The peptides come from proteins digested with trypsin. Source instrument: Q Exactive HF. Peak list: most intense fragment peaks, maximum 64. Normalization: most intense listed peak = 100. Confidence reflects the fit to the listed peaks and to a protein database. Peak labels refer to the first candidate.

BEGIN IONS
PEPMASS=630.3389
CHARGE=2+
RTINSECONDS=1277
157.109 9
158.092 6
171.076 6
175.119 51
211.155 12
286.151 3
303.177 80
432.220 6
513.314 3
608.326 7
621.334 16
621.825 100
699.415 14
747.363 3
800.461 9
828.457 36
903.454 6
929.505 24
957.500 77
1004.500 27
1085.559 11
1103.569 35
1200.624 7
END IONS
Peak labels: y1 (175.119); y2 (303.177); y3 (432.220); y6 (747.363); y8 (903.454); y9 (1004.500); y10 (1103.569); b5 (513.314); b7 (699.415); b8 (828.457); b9 (957.500); b10 (1085.559); y1-H2O (157.109); y1-NH3 (158.092); y2-NH3 (286.151); a8 (800.461); a9 (929.505); p-H2O++ (621.334); p-NH3++ (621.825)
Shortlist:
1) RVTGVSVQ(deam)EQR	0.99
Modifications: deamidation on Q8
Formula: C51H90N18O19
Theoretical neutral mass: 1258.6630 Da
Precursor error: +0.2 ppm
Explained intensity: 94%
Cleavages seen: 8 of 10
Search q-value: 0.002
Observed mass: 1258.663 Da
Order not shown by the fragments: G4-V5, S6-V7